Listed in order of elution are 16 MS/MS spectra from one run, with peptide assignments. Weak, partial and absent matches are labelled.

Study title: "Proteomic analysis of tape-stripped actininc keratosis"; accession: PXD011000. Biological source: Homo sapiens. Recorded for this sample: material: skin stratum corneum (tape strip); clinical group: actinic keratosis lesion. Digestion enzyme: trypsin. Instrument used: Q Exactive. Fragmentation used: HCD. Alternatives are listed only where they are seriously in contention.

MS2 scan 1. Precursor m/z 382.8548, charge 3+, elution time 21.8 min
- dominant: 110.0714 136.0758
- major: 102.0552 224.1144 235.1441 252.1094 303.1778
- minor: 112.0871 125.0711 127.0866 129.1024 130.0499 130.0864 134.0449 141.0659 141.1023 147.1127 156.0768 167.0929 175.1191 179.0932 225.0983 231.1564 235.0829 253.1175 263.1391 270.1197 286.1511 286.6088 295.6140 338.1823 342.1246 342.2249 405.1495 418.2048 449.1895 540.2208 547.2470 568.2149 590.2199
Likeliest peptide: (cam)-RKEEEDQR
Confidence in the match: 0.60
Other candidates: RK(cam)EEEDQR [0.05]
Too few site-determining ions to place the modification firmly.
Peaks accounted for for the leading candidate:
- y2, 303.1778
- imm E, 102.0552
- y1, 175.1191
- imm R-NH3, 112.0871
- y3, 418.2048
- y2-NH3, 286.1511
- y4, 547.2470
- b2, 342.2249

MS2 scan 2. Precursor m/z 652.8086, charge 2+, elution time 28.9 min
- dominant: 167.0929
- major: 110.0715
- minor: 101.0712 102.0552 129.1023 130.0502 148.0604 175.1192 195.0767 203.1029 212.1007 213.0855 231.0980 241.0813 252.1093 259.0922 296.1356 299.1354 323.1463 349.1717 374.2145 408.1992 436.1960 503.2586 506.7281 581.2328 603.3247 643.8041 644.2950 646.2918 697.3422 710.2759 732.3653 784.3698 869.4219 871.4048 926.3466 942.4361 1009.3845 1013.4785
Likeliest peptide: (+26)-QGSHHEQSVNR
Confidence in the match: 0.85
Peaks accounted for:
- imm H, 110.0715
- y7, 869.4219
- imm E, 102.0552
- y1, 175.1192
- prec-NH3²⁺, 644.2950
- y6, 732.3653
- b4, 436.1960
- y5, 603.3247
- imm Q, 101.0712
- a4, 408.1992
- prec-H2O²⁺, 643.8041
- b2-NH3, 195.0767
- b3, 299.1354
- b2, 212.1007

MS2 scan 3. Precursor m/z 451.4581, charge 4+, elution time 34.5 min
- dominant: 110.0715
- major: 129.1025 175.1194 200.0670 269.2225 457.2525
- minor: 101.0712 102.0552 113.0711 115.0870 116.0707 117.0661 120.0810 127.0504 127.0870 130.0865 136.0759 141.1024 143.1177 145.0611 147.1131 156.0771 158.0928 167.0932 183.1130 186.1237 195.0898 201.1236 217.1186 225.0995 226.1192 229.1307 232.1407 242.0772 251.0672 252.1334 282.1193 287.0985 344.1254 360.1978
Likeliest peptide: SGHSGYHHSH(cam)TTPQGR
Confidence in the match: 0.10
Other candidates: SGHSGYHH(cam)SHTTPQGR [0.10]; SGHSGYH(cam)HSHTTPQGR [0.10]; (cam)-SGHSGYHHSHTTPQGR [0.05]
Too few site-determining ions to place the modification firmly.
Peaks accounted for for the leading candidate:
- imm H, 110.0715
- y4, 457.2525
- y1, 175.1194
- GH-CO internal, 167.0932
- imm Y, 136.0759
- b2, 145.0611
- y3, 360.1978
- imm Q, 101.0712
- b2-H2O, 127.0504
- y4²⁺, 229.1307
- y2, 232.1407
- b3, 282.1193
- y1-NH3, 158.0928
- a2, 117.0661
- HS internal, 225.0995
- GH internal, 195.0898
- PQ internal, 226.1192

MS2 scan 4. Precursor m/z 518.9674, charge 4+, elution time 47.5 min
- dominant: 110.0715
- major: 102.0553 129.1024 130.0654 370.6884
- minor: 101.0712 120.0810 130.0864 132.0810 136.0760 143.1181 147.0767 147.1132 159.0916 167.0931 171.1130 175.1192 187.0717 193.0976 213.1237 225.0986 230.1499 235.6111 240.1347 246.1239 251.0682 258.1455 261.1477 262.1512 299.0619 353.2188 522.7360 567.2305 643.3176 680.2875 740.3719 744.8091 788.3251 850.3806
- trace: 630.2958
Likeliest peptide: HSSWSEGEEH(cam)GYSSGHSR
Confidence in the match: 0.70
Peaks accounted for:
- imm H, 110.0715
- imm E, 102.0553
- imm W, 159.0916
- b2, 225.0986
- imm Y, 136.0760
- y12²⁺, 680.2875
- y1, 175.1192
- y2, 262.1512
- y8, 850.3806
- EG internal, 187.0717
- y9²⁺, 522.7360
- y14²⁺, 788.3251
- b5-H2O, 567.2305
- y13²⁺, 744.8091
- y6, 630.2958

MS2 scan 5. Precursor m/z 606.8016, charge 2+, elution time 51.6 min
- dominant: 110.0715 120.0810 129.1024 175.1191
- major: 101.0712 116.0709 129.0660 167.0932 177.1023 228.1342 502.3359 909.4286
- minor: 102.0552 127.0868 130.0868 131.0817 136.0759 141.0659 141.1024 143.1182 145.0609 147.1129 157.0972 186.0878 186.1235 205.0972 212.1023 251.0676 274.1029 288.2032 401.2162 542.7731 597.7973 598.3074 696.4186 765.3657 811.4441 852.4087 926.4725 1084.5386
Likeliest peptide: GAGTDDH(cam)TLIR
Confidence in the match: 0.75
Peaks accounted for:
- y1, 175.1191
- imm H, 110.0715
- a2, 101.0712
- b2, 129.0660
- y4, 502.3359
- y9²⁺, 542.7731
- prec-H2O²⁺, 597.7973
- y5, 696.4186
- GTD internal, 274.1029
- y2, 288.2032
- y7, 926.4725
- b3, 186.0878
- y6, 811.4441
- y9, 1084.5386

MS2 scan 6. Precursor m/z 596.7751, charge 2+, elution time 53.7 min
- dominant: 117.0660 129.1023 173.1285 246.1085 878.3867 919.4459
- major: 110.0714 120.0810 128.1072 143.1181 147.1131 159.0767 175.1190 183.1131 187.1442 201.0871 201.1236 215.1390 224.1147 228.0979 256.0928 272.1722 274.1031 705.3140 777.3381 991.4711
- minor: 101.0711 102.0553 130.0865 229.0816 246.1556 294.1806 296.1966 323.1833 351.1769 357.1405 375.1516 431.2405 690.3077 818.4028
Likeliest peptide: (cam)-SETINC(cam)HFK
Confidence in the match: 0.70
Peaks accounted for:
- a1, 117.0660
- a2, 246.1085
- y7, 919.4459
- y1-H2O, 129.1023
- b2, 274.1031
- imm H, 110.0714
- b2-H2O, 256.0928
- y1, 147.1131
- y5, 705.3140
- imm F, 120.0810
- imm E, 102.0553
- y2, 294.1806
- y6, 818.4028
- y1-NH3, 130.0865
- y3, 431.2405
- b3-H2O, 357.1405
- b3, 375.1516

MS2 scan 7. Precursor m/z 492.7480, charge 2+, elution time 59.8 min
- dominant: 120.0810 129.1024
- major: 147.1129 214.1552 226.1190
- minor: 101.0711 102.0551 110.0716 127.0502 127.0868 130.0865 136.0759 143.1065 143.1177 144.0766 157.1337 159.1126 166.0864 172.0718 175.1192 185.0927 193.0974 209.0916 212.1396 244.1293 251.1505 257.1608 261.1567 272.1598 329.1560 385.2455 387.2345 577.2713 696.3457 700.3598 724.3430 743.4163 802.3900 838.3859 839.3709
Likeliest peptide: (cam)-RDFTFNK
Confidence in the match: 0.60
Other candidates: RD(cam)FTFNK [0.05]
Too few site-determining ions to place the modification firmly.
Peaks accounted for for the leading candidate:
- y1-H2O, 129.1024
- imm F, 120.0810
- y1, 147.1129
- y1-NH3, 130.0865
- b5, 724.3430
- b4, 577.2713
- a5, 696.3457
- y2, 261.1567
- b6, 838.3859
- y2-NH3, 244.1293
- b2, 329.1560

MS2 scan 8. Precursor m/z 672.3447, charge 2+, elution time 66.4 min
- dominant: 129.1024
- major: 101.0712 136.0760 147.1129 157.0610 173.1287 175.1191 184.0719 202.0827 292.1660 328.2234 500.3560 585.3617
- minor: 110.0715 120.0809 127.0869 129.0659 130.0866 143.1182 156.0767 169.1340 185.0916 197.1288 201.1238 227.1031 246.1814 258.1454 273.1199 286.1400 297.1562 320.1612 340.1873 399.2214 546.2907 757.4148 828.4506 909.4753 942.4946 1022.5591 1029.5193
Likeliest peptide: (cam)-GSLSNAGDPEIVK
Confidence in the match: 0.70
Peaks accounted for:
- y1-H2O, 129.1024
- b2-H2O, 184.0719
- y5, 585.3617
- b2, 202.0827
- y1, 147.1129
- y10, 1029.5193
- b3-H2O, 297.1562
- SNA internal, 273.1199
- y1-NH3, 130.0866
- y7, 757.4148
- y2, 246.1814
- y8, 828.4506
- y9, 942.4946
- PEI internal, 340.1873

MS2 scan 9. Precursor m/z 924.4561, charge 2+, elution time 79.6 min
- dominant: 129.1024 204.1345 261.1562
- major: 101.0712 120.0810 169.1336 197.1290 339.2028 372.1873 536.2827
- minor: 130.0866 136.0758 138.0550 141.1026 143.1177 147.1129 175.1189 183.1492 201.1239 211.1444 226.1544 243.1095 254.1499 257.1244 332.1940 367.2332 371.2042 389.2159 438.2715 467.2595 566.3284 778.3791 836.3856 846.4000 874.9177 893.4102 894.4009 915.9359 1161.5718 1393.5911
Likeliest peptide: no confident match

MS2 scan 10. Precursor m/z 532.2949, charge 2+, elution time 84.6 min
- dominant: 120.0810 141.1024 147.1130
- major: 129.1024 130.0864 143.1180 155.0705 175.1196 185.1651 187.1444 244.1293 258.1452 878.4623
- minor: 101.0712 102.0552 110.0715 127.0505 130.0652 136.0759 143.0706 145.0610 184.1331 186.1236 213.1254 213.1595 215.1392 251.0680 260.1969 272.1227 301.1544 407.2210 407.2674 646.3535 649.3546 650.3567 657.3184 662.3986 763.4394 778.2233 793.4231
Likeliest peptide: (cam)-DKIQDFLK
Confidence in the match: 0.65
Other candidates: D(cam)KIQDFLK [0.05]
Too few site-determining ions to place the modification firmly.
Peaks accounted for for the leading candidate:
- imm F, 120.0810
- y1, 147.1130
- y1-H2O, 129.1024
- y1-NH3, 130.0864
- imm Q, 101.0712
- y2, 260.1969
- a1, 145.0610
- b2, 301.1544
- y6, 763.4394
- y3, 407.2674
- b5, 657.3184
- y5, 650.3567

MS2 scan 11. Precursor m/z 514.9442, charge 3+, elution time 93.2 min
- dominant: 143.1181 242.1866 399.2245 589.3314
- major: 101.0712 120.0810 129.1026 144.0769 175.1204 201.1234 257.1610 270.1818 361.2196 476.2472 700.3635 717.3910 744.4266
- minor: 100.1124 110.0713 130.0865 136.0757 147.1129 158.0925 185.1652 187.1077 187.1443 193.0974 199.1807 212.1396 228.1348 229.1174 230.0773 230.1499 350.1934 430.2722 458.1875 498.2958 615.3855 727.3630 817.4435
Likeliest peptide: (cam)-LVEVGGDVQLDSVR
Confidence in the match: 0.70
Peaks accounted for:
- a1, 143.1181
- a2, 242.1866
- y5, 589.3314
- b3, 399.2245
- y4, 476.2472
- y2-NH3, 257.1610
- y3, 361.2196
- y1, 175.1204
- b2, 270.1818
- imm Q, 101.0712
- y6, 717.3910
- VE-CO internal, 201.1234
- y6-NH3, 700.3635
- b7, 727.3630
- VE internal, 229.1174
- GGD internal, 230.0773
- SV internal, 187.1077
- y1-NH3, 158.0925
- b4, 498.2958
- VQ internal, 228.1348
- y6-H2O²⁺, 350.1934

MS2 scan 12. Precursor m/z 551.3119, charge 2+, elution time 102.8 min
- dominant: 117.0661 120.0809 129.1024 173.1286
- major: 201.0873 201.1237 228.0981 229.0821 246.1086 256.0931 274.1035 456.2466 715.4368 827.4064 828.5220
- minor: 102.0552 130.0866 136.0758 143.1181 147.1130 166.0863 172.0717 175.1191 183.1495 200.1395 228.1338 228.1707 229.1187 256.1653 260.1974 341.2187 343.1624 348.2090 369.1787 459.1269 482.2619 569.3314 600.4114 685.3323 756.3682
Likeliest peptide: (cam)-SEIDLNLIK
Confidence in the match: 0.40
Other candidates: SE(cam)IDLNLIK [0.25]
Too few site-determining ions to place the modification firmly.
Peaks accounted for for the leading candidate:
- y1-H2O, 129.1024
- a1, 117.0661
- a2, 246.1086
- b2, 274.1035
- y7, 828.5220
- b2-H2O, 256.0931
- y6, 715.4368
- IDLN internal, 456.2466
- y1, 147.1130
- DLN internal, 343.1624
- y2, 260.1974
- imm E, 102.0552
- y1-NH3, 130.0866
- y5, 600.4114
- b3-H2O, 369.1787
- LNL internal, 341.2187

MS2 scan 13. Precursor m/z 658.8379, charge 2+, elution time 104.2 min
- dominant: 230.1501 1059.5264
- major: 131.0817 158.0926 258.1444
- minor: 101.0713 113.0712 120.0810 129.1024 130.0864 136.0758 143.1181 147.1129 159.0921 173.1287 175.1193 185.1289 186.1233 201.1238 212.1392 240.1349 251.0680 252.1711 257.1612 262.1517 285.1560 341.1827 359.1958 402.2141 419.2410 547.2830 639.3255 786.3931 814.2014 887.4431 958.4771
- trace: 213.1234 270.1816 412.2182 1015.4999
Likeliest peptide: (cam)-TVTATFGYPFR
Confidence in the match: 0.65
Peaks accounted for:
- a2, 230.1501
- y9, 1059.5264
- a1, 131.0817
- b2, 258.1444
- y1-NH3, 158.0926
- imm F, 120.0810
- VT-CO internal, 173.1287
- y7, 887.4431
- y8, 958.4771
- y1, 175.1193
- b3, 359.1958
- y6, 786.3931
- y5, 639.3255
- y3-NH3, 402.2141
- VT internal, 201.1238
- y3, 419.2410
- b3-H2O, 341.1827
- imm Y, 136.0758
- b2-H2O, 240.1349
- b4-H2O, 412.2182

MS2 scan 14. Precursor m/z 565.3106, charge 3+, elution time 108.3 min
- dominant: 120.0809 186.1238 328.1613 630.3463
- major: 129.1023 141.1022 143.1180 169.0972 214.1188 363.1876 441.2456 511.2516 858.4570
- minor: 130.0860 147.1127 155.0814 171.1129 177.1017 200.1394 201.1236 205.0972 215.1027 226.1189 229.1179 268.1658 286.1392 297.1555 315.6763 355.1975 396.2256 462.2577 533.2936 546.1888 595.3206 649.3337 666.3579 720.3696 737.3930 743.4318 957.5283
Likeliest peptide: (cam)-GVNLPGAAVDLPAVSEK
Confidence in the match: 0.70
Peaks accounted for:
- y6, 630.3463
- a2, 186.1238
- b3, 328.1613
- y8, 858.4570
- y1-H2O, 129.1023
- AV-CO internal, 143.1180
- b2, 214.1188
- PGAAVD internal, 511.2516
- y3, 363.1876
- PA internal, 169.0972
- b4, 441.2456
- PA-CO internal, 141.1022
- PGAA internal, 297.1555
- y1, 147.1127
- PGA internal, 226.1189
- y7, 743.4318
- DL-CO internal, 201.1236
- b8, 737.3930
- b7, 666.3579
- y4, 462.2577
- y1-NH3, 130.0860
- PG internal, 155.0814
- VD internal, 215.1027
- LPG internal, 268.1658
- AVD internal, 286.1392
- b6, 595.3206
- PGAAV internal, 396.2256
- AV internal, 171.1129
- y5, 533.2936
- y6²⁺, 315.6763
- DL internal, 229.1179
- PAVS internal, 355.1975
- b8-NH3, 720.3696
- y9, 957.5283
- b7-NH3, 649.3337

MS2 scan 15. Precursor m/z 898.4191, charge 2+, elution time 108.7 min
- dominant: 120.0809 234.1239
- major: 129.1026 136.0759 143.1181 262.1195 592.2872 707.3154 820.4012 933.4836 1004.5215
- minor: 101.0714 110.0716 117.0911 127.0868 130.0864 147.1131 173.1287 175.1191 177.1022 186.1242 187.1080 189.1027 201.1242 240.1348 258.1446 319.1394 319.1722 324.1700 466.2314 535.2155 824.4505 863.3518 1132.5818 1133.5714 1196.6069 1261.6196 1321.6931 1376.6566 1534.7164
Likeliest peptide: (cam)-GFGTDEQAIIDC(cam)LGSR
Confidence in the match: 0.65
Peaks accounted for:
- a2, 234.1239
- imm F, 120.0809
- y7, 820.4012
- y8, 933.4836
- y6, 707.3154
- b2, 262.1195
- y9, 1004.5215
- y5, 592.2872
- y3, 319.1722
- y1, 175.1191
- y14, 1534.7164
- y11, 1261.6196
- y10, 1132.5818
- imm Q, 101.0714
- y12, 1376.6566
- b3, 319.1394
- b5, 535.2155
- b8, 863.3518
- LGS internal, 258.1446
- LGS-H2O internal, 240.1348

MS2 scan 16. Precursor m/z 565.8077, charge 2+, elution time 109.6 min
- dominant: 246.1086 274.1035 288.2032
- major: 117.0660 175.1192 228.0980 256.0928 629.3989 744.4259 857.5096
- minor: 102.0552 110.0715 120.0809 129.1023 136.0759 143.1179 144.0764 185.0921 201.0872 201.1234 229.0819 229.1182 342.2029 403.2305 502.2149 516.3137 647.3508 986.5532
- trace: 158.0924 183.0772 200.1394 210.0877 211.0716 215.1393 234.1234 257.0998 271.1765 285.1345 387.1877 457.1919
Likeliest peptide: (cam)-SEIDLLDIR
Confidence in the match: 0.85
Peaks accounted for:
- y2, 288.2032
- b2, 274.1035
- a2, 246.1086
- a1, 117.0660
- y7, 857.5096
- y6, 744.4259
- b2-H2O, 256.0928
- y5, 629.3989
- y1, 175.1192
- y4, 516.3137
- y3, 403.2305
- imm E, 102.0552
- b4, 502.2149
- ID internal, 229.1182
- y8, 986.5532
- ID-CO internal, 201.1234
- IDL internal, 342.2029
- y2-NH3, 271.1765
- y1-NH3, 158.0924
- b3, 387.1877